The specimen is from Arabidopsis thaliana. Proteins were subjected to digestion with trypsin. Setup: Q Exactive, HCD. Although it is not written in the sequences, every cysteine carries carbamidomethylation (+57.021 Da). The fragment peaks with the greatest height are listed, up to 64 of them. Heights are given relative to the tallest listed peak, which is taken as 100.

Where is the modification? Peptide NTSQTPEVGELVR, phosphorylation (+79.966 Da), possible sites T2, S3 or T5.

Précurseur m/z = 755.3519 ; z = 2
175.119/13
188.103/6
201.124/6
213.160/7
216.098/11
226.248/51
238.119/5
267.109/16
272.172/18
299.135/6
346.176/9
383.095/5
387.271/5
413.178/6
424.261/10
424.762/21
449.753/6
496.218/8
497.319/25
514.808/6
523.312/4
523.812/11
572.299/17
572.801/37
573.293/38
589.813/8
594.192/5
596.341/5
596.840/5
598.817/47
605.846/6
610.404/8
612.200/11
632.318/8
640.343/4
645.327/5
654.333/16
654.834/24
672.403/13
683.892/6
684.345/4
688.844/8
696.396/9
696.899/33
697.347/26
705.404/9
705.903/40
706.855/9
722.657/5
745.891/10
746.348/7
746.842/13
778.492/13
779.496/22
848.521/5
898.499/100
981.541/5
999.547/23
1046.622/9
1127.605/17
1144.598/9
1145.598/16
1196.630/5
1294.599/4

The modification is located at S3, i.e. NTS(ph)QTPEVGELVR. There is a fit between b2 at 216.098 and y11 at 1294.599 and S3, and none between b2 at 216.098 and y11 at 1294.599 and T2. The ions b3 at 383.095, y9 at 999.547 and y10 at 1127.605 fit S3 and not T5.

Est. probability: 0.99
Assigned peaks: 175.119 y1, 188.103 a2, 216.098 b2, 383.095 b3, 387.271 y3, 413.178 b4-98, 449.753 y8^2, 594.192 b5-18, 598.817 y11-98^2, 612.200 b5, 672.403 y6, 746.348 precursor-18^2, 746.842 precursor-17^2, 898.499 y8, 981.541 y9-18, 999.547 y9, 1127.605 y10, 1196.630 y11-98, 1294.599 y11